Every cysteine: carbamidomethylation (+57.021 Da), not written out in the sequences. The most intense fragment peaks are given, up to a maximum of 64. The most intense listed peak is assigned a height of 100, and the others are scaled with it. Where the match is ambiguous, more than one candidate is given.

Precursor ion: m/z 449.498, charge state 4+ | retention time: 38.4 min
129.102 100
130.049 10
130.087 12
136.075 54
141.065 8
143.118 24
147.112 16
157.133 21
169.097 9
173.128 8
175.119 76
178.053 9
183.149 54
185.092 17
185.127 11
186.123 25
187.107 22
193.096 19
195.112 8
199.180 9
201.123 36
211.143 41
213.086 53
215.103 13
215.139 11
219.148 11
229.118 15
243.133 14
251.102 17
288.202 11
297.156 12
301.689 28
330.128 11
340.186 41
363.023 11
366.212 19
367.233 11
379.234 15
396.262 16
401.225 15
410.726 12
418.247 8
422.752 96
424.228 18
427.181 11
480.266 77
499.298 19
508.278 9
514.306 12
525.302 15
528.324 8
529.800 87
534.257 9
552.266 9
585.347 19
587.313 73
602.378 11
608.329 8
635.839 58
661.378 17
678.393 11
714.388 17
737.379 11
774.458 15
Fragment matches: 175.119 is y(1) +R | 418.247 is y(3) +SR | 301.689 is y(5)++ +AI | 366.212 is y(6)++ +E | 422.752 is y(7)++ +L | 480.266 is y(8)++ +D | 529.800 is y(9)++ +V | 587.313 is y(10)++ +D | 635.839 is y(11)++ +P | 424.228 is y(11)+++ | 186.123 is b(2) +GK | 396.262 is b(4) +PL | 525.302 is b(5) +E | 737.379 is b(7) +PD | 401.225 is y(3)-NH3 | 514.306 is y(4)-NH3 | 585.347 is y(5)-NH3 | 714.388 is y(6)-NH3 | 169.097 is b(2)-NH3 | 379.234 is b(4)-NH3 | 508.278 is b(5)-NH3 | 157.133 is AI-CO internal | 173.128 is IS-CO internal | 183.149 is PL-CO internal | 185.092 is PD-CO internal | 185.127 is AI internal | 187.107 is DV-CO internal | 201.123 is IS internal | 211.143 is PL internal | 213.086 is PD internal | 215.103 is DV internal | 215.139 is LE-CO internal | 229.118 is DL internal | 243.133 is LE internal | 330.128 is DVD internal | 340.186 is PLE internal | 427.181 is PDVD internal | 552.266 is PLEPD internal
Leading candidate: GKPLEPDVDLEAISRR
Confidence in the match: very strong
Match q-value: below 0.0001
Protein match: AAA+ ATPase domain-containing protein (PHATRDRAFT_17504, B7FPI1)
Location: 380-395
Order taken from the database: G1-K2, P3-L4, A12-I13, S14-R15

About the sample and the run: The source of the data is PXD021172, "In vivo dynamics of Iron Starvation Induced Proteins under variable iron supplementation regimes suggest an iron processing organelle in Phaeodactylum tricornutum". This one is from Phaeodactylum tricornutum. Experimental condition: material: cells. The enzyme used for digestion was trypsin. The instrument in this experiment was Q Exactive Plus.